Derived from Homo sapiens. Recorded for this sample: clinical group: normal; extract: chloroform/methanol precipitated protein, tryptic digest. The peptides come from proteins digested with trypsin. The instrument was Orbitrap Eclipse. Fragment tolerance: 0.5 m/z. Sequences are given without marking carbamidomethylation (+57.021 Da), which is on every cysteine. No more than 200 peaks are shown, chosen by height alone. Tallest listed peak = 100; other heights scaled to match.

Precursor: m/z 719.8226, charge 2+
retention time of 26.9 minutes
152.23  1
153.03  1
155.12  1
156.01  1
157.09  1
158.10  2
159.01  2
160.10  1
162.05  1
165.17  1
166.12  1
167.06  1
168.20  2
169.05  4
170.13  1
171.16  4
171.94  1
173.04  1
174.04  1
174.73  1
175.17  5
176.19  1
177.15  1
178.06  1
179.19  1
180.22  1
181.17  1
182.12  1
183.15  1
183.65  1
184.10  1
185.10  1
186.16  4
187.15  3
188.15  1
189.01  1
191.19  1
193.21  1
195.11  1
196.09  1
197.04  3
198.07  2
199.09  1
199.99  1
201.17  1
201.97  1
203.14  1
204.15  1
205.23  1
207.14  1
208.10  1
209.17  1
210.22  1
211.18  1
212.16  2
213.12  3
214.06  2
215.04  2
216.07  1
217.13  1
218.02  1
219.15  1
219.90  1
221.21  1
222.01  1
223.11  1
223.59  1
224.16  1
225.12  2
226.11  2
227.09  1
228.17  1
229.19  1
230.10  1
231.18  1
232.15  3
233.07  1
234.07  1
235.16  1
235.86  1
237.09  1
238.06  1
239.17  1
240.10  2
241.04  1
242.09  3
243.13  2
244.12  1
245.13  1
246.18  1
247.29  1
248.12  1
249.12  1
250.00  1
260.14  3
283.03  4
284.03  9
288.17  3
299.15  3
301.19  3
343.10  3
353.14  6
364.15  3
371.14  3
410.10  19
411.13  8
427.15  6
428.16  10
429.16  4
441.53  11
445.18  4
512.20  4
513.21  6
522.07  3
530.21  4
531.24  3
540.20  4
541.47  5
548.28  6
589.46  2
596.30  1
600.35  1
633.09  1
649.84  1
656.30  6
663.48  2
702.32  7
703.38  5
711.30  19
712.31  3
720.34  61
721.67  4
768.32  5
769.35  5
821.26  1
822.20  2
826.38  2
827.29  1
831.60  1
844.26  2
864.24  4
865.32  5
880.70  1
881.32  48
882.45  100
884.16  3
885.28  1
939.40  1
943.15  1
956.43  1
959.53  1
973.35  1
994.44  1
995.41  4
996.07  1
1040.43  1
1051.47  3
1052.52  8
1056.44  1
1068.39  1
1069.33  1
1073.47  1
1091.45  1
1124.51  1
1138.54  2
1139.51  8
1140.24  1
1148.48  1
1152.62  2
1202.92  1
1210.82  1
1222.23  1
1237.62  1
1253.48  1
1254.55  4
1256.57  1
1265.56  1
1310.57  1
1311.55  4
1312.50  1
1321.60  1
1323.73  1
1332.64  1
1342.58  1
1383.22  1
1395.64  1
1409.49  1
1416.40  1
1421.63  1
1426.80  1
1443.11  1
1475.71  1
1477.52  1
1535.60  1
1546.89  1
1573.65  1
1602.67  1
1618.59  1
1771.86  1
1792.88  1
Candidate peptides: {"QGDSGIP[+15.9949]GYGQMGR": 0.99}
Mods: oxidation on P7; Formula: C58H91N19O22S; Theoretical neutral mass: 1437.6307 Da; Intensity explained: 23%; Bond coverage: 9 of 13; Protein match: Collagen alpha-5(VI) chain (COL6A5, A8TX70); Protein's organism: Homo sapiens; Neutral mass: 1437.631 Da; Order not shown by the fragments: Q1-G2, G8-Y9, G10-M12
Ion assignments: [(169.05, "b2-17"), (175.17, "y1"), (186.16, "b2"), (232.15, "y2"), (283.03, "b3-18"), (284.03, "b3-17"), (301.19, "b3"), (371.14, "b4-17"), (427.15, "b5-18"), (428.16, "b5-17"), (429.16, "b5-17+i"), (441.53, "y8(2+)"), (445.18, "b5"), (540.20, "b6-18"), (548.28, "y5"), (768.32, "y7"), (881.32, "y8"), (1051.47, "y10")]